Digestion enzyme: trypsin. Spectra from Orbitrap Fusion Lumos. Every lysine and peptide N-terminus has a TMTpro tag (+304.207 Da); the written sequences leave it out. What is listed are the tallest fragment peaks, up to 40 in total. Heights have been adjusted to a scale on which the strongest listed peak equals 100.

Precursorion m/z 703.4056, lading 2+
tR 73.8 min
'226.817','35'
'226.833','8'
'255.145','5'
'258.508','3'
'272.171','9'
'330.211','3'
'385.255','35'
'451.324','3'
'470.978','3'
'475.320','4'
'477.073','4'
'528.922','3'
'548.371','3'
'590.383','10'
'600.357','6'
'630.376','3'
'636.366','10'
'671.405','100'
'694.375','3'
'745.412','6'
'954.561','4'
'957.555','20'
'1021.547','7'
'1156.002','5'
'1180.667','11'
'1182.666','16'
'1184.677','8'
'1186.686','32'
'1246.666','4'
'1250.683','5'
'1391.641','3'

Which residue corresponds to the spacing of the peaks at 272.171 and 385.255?
Peak-to-peak difference 113.084; matches leucine or isoleucine (L/I), residue mass 113.084.

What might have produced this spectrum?
M(+15.99)LEVLDIPR, 98%

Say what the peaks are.
255.15 = y2-NH3, 272.17 = y2, 385.26 = y3, 630.38 = b3-CH4SO, 671.41 = prec-CH4SO^2, 694.38 = b3, 954.56 = y8, 957.56 = b6-CH4SO, 1021.55 = b6

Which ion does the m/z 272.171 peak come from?
m/z 272.171, ion y2, the last 2 residues (PR), charge 1+.

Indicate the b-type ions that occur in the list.
b3 and b6.

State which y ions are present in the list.
y2, y3 and y8.

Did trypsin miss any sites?
No site was missed.